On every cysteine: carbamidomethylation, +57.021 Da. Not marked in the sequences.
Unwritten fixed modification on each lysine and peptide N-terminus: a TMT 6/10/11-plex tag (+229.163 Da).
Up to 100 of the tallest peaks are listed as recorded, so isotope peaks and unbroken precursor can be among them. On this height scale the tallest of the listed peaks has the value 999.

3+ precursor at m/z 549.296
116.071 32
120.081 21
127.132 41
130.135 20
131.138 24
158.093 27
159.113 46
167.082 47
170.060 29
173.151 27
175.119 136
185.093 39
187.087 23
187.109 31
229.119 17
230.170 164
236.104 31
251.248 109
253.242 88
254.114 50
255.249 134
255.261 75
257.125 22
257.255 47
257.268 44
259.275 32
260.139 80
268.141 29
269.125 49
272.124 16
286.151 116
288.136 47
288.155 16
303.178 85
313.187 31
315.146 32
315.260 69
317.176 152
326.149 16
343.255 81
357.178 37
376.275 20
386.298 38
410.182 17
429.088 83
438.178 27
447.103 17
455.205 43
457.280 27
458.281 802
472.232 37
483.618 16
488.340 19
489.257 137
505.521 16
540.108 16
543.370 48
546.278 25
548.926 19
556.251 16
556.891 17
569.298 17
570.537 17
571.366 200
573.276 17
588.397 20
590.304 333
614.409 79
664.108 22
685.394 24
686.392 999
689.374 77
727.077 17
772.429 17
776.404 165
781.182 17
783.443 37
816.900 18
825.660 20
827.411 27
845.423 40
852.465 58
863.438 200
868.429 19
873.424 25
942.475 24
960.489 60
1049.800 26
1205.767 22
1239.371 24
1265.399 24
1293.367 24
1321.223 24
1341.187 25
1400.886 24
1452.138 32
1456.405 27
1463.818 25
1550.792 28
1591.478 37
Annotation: reporter ion = 127.132; reporter ion = 130.135; reporter ion = 131.138; y1-NH3 = 158.093; internal SV-CO = 159.113; internal PS-H2O = 167.082; y1 = 175.119; internal PS = 185.093; internal SV = 187.109; internal DI = 229.119; cleaved tag = 230.170; internal PSS-H2O = 254.114; internal TW-CO = 260.139; internal PSS = 272.124; y2-NH3 = 286.151; internal TW = 288.136; internal SVT = 288.155; y2 = 303.178; internal WQ = 315.146; a1 = 315.260; b1 = 343.255; b2 = 458.281; y3-NH3 = 472.232; y3 = 489.257; a3 = 543.370; b3 = 571.366; y4-NH3 = 573.276; y4 = 590.304; b4 = 686.392; y5 = 689.374; y6 = 776.404; b5 = 783.443; y7-H2O = 845.423; b6-H2O = 852.465; y7 = 863.438; y8-H2O = 942.475; y8 = 960.489
Candidates: {"LDIDPSSVTWQR": "99%"}
Chemical formula: C70[13C]4H117N18[15N]O23
Cleavages seen: 11 of 11
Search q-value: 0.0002

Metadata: The sample originates from Cyprinodon variegatus. Sample details: run type: fraction series; material: liver; sex: male; TMT mix: 5 ethinyl estradiol 100 ng/L pools and 5 solvent control (DMSO) pools; time: 7 days exposure. Peptides were produced with trypsin as the protease. Analysis was carried out on LTQ Orbitrap Elite.